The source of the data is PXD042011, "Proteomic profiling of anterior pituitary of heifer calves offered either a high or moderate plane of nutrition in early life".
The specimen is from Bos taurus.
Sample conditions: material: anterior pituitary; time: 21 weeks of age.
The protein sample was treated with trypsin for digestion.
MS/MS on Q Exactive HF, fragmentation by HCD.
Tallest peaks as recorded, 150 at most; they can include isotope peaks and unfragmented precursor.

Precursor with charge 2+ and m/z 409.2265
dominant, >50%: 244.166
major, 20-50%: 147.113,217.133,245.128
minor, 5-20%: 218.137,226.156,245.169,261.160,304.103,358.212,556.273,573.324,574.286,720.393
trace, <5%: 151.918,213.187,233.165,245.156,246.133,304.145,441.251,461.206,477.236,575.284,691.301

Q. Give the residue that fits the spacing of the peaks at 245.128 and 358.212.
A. The peaks are 113.084 apart, matching leucine or isoleucine (L/I) with residue mass 113.084.

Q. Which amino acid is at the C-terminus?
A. Lysine (K).

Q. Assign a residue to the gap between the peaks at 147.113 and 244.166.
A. Measured gap 97.053 versus residue mass 97.053: a match to proline (P).

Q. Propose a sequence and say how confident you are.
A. PFLTDPK [high, 98%]

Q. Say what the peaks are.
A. 147.113 y(1); 217.133 a(2); 218.137 a(2) 13C; 226.156 y(2)-H2O; 233.165 internal FL-CO; 244.166 y(2); 245.128 b(2); 245.169 y(2) 13C; 246.133 b(2) 13C; 261.160 internal FL; 358.212 b(3); 441.251 b(4)-H2O; 477.236 internal FLTD; 556.273 b(5)-H2O; 573.324 y(5); 574.286 b(5); 575.284 b(5) 13C; 720.393 y(6)

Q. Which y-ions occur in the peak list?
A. y1, y2, y5 and y6.

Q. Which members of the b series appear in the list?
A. b2, b3 and b5.